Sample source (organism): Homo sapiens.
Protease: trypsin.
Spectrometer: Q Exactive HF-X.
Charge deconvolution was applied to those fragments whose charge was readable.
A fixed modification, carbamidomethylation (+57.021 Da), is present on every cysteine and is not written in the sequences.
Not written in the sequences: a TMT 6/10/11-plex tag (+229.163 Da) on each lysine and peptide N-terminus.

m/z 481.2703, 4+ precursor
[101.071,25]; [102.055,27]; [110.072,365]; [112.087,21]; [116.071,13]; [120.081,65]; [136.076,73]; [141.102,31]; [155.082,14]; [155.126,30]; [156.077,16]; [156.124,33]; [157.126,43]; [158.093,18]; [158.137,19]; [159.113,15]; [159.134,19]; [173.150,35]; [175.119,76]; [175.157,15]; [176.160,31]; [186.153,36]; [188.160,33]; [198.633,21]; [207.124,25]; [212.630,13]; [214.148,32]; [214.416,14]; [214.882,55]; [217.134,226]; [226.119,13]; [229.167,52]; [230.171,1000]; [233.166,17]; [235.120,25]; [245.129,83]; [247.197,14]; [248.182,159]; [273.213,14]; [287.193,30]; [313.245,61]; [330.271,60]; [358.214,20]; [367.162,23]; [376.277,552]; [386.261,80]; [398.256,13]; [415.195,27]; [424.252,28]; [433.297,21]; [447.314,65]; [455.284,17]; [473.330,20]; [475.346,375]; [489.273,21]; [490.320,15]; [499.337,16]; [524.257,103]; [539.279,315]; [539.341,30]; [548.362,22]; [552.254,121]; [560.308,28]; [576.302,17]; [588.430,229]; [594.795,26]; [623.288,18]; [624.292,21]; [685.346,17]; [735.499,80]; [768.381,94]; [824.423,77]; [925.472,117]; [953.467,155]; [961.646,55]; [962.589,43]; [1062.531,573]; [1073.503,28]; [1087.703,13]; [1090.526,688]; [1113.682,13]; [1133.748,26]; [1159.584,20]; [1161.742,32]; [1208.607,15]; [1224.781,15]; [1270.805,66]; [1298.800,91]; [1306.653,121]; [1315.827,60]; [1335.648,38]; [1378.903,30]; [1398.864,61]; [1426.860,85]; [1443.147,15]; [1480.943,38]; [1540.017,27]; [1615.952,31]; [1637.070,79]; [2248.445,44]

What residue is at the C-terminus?
Lysine, K.

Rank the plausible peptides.
1. GHDEREHPFLVK, probability 99%

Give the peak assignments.
E immonium	102.055
H immonium	110.072
R-NH3 immonium	112.087
F immonium	120.081
b2 2+	212.630
cleaved tag	230.171
b1	287.193
internal PFL	358.214
y1	376.277
internal ERE	415.195
b2	424.252
y2	475.346
b3	539.279
internal EREH	552.254
y3	588.430
y4	735.499
b5	824.423
a6	925.472
b6	953.467
a7	1062.531
b7-NH3	1073.503
b7	1090.526

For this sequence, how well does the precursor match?
That is an error of -2.8 ppm, since the calculated m/z is 481.2717.

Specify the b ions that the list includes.
b1, b2, b3, b5, b6 and b7.